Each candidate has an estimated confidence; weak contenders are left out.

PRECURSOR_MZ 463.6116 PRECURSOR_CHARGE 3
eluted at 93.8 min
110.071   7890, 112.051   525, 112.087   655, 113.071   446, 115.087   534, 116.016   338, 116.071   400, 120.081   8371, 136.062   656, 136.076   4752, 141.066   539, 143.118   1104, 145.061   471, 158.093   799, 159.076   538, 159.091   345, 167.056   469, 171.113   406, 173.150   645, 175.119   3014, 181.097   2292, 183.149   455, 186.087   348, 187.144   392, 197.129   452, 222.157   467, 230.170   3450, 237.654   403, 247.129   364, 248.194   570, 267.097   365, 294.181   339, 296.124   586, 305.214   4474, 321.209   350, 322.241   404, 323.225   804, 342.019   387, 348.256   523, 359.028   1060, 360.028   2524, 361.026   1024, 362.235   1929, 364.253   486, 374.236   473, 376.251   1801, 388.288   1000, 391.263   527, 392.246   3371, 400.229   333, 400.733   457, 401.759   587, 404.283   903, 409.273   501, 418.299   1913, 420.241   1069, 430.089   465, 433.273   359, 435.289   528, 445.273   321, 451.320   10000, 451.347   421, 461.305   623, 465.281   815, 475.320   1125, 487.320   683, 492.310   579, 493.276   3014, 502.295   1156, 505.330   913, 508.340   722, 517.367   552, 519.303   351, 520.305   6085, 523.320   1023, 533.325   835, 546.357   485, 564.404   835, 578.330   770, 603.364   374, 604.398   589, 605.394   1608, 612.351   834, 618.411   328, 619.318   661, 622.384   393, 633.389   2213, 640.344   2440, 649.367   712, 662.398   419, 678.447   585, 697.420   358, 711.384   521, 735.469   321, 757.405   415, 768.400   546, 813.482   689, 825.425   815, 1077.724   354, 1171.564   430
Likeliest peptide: [TMTpro]-GMFAGGLK[TMTpro] (near certain)
Calculated mass: 1387.8143 Da; Mass error: -0.9 ppm; From protein: Kelch-like protein 22 (KLHL22, Q53GT1); Protein's organism: Homo sapiens; Measured neutral mass: 1387.813 Da
Interpreted peaks: 120.081: Imm-F, 186.087: int(AGG), 305.214: cleaved tag, 362.235: b1, 451.320: y1, 465.281: a2, 493.276: b2, 564.404: y2, 604.398: y3-NH3, 612.351: a3, 640.344: b3, 678.447: y4, 711.384: b4, 768.400: b5, 825.425: b6

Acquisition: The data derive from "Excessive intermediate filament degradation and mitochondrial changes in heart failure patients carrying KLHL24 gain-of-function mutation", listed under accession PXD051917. The sample derives from Homo sapiens. Cardiomyocytes were lysed in SDS, reduced, alkylated, digested with trypsin, labelled with TMTpro, pooled and split into 20 high-pH fractions. FFPE heart tissue was digested label-free. Both were run on nanoLC C18 with Orbitrap Exploris 480 DDA. The protein sample was treated with trypsin for digestion. For these measurements the instrument was Orbitrap Exploris 480 and fragmentation was done by HCD.